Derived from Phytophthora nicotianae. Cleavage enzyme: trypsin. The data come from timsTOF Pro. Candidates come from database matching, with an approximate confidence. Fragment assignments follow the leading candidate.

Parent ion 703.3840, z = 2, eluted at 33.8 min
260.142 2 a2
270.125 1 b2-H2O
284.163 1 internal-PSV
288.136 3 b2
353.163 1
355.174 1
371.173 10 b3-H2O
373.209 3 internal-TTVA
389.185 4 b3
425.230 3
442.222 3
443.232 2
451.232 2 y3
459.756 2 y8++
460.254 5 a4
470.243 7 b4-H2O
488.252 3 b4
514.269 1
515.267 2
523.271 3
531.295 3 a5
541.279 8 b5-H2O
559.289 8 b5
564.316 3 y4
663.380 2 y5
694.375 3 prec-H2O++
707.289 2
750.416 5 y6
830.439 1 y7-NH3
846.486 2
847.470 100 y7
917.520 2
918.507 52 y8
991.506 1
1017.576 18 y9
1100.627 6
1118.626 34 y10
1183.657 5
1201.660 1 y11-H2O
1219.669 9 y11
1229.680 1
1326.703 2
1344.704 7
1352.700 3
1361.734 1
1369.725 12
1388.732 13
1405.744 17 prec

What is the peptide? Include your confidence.
WTTVAPSVLFQ[+0.9840]R
Estimated confidence: almost certain, 98%

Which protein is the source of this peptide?
MARVEL domain-containing protein (L915_10788, W2GPH2), residues 147 to 158; it is shared, with other genes numbering 4.

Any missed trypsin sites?
Missed sites: 0.

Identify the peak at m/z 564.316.
m/z: 564.316 | Ion: y4 | Description: the last 4 residues (LFQR), charge 1+

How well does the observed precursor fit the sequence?
The deviation from the calculated m/z of 703.3774 is +9.5 ppm.